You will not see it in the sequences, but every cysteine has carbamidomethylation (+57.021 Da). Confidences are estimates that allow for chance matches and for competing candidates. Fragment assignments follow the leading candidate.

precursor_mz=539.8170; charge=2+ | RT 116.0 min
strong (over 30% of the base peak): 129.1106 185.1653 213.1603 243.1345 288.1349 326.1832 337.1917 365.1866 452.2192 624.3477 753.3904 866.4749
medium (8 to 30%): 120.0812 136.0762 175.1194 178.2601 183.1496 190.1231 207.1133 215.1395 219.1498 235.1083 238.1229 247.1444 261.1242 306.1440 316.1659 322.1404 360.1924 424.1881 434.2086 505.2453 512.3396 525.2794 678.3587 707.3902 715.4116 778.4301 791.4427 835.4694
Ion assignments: 185.1653 = a(2); 213.1603 = b(2); 866.4749 = y(8); 624.3477 = y(6); 326.1832 = y(3); 753.3904 = y(7); 525.2794 = y(5)
Best match: LVLEVAQHLG - confident
PTMs: none; Elemental formula: C49H83N13O14; Monoisotopic mass: 1077.6182 Da; Precursor mass error: +1.1 ppm; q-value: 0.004; Protein match: ATP synthase subunit beta (atpD, Q2K3H0)

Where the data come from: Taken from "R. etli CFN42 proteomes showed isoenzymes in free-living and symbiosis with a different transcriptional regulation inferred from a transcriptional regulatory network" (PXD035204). Sample source (organism): Rhizobium etli CFN 42. Recorded for this sample: strain: CFN42; material: free-living cells; setting: free-living culture; time: 6 h growth; medium: minimal medium with ammonium chloride and succinate. The enzyme used for digestion was trypsin. The instrument was LTQ, and the fragmentation method was HCD.